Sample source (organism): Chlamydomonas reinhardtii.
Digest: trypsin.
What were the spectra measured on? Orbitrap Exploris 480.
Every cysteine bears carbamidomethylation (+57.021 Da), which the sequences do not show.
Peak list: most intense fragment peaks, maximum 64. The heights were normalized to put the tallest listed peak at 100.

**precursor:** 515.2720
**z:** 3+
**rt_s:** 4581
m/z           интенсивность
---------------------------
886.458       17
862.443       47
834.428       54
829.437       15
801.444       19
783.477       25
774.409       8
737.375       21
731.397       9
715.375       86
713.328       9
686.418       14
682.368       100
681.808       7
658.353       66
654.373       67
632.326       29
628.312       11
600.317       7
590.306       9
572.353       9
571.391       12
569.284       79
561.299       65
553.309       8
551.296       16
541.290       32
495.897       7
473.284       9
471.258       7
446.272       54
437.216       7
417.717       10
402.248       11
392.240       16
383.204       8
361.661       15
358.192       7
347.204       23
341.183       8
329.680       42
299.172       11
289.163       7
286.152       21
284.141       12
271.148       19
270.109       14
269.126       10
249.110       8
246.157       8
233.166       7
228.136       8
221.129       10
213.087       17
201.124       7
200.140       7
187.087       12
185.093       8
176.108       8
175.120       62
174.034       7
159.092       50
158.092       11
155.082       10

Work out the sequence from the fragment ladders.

Neutral precursor mass: 1542.794 Da, from m/z 515.2720 at charge 3+.

Series: y; read from: C-terminus; start: water plus a proton (19.018):
y1 175.120: +156.102 = R
y2 246.157: +71.037 = A
y3 347.204: +101.047 = T
y4 446.272: +99.068 = V
y5 561.299: +115.027 = D
y6 658.353: +97.054 = P
y7 715.375: +57.022 = G
y8 862.443: +147.068 = F
MH+ minus the last y ion: 681.36 = a gap, left open

b series | from N-terminus | start H+ (1.007):
b2 286.152: +285.145 = a gap consistent with E + R, or V + W
b3 383.204: +97.052 = P
b4 569.284: +186.080 = W
b5 682.368: +113.084 = L/I
b6 829.437: +147.069 = F
b7 886.458: +57.021 = G

So far the sequence reads <285.145>PWLFGPDVTAR, with masses in place of the unread parts. L is written for L/I.

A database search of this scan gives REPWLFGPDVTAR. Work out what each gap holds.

RE accounts for the 285.145 gap (calc. 285.144).
The peptide's calculated mass is 1542.794 Da.

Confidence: secure, 99%
Annotation:
internal GP 155.082
y1-NH3 158.092
imm W 159.092
y1 175.120
internal PD-CO 185.093
internal VT 201.124
internal PD 213.087
y2 246.157
b2-NH3 269.126
internal GPD 270.109
internal PW 284.141
b2 286.152
y6++ 329.680
y3 347.204
y7++ 358.192
b3 383.204
y4 446.272
a4 541.290
y5 561.299
b4 569.284
b10-H2O++ 590.306
a5 654.373
y6 658.353
b5 682.368
y7 715.375
a6 801.444
b6 829.437
y8 862.443
b7 886.458